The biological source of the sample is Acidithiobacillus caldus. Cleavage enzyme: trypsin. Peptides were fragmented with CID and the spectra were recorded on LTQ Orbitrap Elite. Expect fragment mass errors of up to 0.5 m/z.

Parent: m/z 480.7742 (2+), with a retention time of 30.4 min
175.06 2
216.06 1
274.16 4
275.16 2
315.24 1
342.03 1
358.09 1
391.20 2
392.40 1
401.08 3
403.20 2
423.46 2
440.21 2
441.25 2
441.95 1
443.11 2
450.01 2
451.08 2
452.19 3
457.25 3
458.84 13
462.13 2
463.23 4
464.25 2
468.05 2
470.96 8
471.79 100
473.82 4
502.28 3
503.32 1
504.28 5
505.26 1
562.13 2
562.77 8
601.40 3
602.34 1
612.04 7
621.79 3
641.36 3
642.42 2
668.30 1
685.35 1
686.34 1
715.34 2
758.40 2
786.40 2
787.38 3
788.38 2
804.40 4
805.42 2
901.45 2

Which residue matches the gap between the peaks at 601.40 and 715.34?
Gap: 113.94 | Match: asparagine (N) | Residue mass: 114.04

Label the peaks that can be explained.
[(457.25, "y4"), (471.79, "precursor-H2O^2"), (504.28, "b4"), (505.26, "b4 isotope"), (601.40, "b5"), (602.34, "b5 isotope"), (641.36, "y6"), (715.34, "b6"), (786.40, "b7"), (787.38, "y7-NH3"), (788.38, "y7-NH3 isotope"), (804.40, "y7"), (805.42, "y7 isotope")]

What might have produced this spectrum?
RYALPNAR, near certain, 99%

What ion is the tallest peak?
The ion precursor-H2O^2 gives the peak at m/z 471.79; it corresponds to the whole peptide after loss of water.

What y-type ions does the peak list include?
y4, y6 and y7.